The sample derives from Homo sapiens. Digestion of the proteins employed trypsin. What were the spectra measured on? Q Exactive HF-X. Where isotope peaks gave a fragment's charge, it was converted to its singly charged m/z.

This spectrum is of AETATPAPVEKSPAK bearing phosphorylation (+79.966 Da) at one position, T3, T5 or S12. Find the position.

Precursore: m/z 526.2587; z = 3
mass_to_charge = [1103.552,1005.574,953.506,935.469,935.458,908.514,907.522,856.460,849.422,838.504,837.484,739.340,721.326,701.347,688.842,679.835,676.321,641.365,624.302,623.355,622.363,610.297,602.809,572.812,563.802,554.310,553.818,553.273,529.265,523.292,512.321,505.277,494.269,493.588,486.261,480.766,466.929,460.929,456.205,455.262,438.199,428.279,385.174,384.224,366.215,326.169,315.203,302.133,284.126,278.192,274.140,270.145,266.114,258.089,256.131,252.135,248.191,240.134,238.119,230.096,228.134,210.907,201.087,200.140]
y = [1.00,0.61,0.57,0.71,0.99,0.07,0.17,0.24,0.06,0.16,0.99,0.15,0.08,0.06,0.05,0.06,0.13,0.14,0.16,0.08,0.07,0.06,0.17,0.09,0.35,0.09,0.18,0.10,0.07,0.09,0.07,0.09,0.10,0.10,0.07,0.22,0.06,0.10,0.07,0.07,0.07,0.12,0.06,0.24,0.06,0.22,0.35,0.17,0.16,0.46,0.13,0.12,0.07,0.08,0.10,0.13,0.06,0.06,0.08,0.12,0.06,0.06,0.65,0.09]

Position of the modification: S12. Written out: AETATPAPVEKS[+79.9663]PAK. The ion evidence from y6 at 739.340, y8 at 935.458 and y10 at 1103.552 matches a modified S12 and not a modification on T5. ion(s): y11++ at 602.809, y8 at 935.458 and y10 at 1103.552 | fits: S12 | does not fit: T3.

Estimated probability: 99%
Marked peaks: 1103.552 (y10); 935.458 (y8); 837.484 (y8-H3PO4); 201.087 (b2); 1005.574 (y10-H3PO4); 315.203 (y3); 384.224 (y4-H3PO4); 326.169 (PVE internal); 553.818 (y11-H3PO4++); 602.809 (y11++); 302.133 (b3); 624.302 (b7-H2O); 284.126 (b3-H2O); 739.340 (y6); 641.365 (y6-H3PO4); 274.140 (a3); 252.135 (ATP-H2O internal); 270.145 (ATP internal); 200.140 (y2-H2O); 721.326 (y6-H2O); 456.205 (b5-H2O); 512.321 (y5-H3PO4); 908.514 (y9-H3PO4); 679.835 (y13-H2O++); 610.297 (y5); 688.842 (y13++)